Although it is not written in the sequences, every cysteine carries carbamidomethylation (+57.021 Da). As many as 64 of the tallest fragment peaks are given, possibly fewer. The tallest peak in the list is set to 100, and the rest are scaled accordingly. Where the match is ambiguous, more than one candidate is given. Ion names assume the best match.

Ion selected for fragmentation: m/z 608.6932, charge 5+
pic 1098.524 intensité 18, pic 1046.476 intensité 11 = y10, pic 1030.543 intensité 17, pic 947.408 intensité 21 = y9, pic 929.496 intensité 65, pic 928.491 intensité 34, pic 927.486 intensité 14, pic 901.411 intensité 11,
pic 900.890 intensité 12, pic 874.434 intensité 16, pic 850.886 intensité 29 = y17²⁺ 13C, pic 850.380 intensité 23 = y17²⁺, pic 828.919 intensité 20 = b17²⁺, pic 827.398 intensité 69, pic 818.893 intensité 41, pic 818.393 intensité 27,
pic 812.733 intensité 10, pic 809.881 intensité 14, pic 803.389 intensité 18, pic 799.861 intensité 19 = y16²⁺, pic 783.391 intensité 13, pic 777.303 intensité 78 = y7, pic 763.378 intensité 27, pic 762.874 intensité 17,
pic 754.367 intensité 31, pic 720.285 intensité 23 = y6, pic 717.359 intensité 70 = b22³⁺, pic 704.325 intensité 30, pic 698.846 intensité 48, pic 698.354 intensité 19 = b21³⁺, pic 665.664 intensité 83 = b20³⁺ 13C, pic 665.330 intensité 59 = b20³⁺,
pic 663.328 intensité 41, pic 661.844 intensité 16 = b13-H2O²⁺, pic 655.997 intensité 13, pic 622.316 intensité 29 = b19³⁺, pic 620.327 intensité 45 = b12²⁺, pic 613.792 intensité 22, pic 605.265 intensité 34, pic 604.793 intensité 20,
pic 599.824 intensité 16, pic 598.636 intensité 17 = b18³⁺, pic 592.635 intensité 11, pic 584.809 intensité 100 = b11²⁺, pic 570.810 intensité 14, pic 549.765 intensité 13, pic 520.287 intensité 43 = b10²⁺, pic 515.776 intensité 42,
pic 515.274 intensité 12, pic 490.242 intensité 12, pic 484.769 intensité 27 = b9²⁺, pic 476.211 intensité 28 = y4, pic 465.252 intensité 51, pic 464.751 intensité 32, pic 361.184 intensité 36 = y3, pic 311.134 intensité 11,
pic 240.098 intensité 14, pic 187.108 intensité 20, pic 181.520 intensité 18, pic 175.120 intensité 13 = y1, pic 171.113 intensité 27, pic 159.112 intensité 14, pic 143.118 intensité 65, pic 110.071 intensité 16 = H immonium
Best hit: RRPSALETGAEATTGASHAEVGLGDEDGER (confidence 99%)
Mods: none
Molecular formula: C122H199N41O50
Calculated mass: 3038.4289 Da
Share of listed intensity explained: 44%
Bonds covered: 17 of 29
Protein: Regulator of chromosome condensation RCC1 (TGME49_213900, A0A125YSM6)
Residues: 838-867
Protein's organism: Toxoplasma gondii
Order not shown by the fragments: R1-G9, G15-S17, D25-E26, G28-E29

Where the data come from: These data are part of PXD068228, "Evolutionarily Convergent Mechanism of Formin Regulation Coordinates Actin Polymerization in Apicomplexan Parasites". Organism: Toxoplasma gondii ME49. Protease used: trypsin. The instrument used was Orbitrap Eclipse.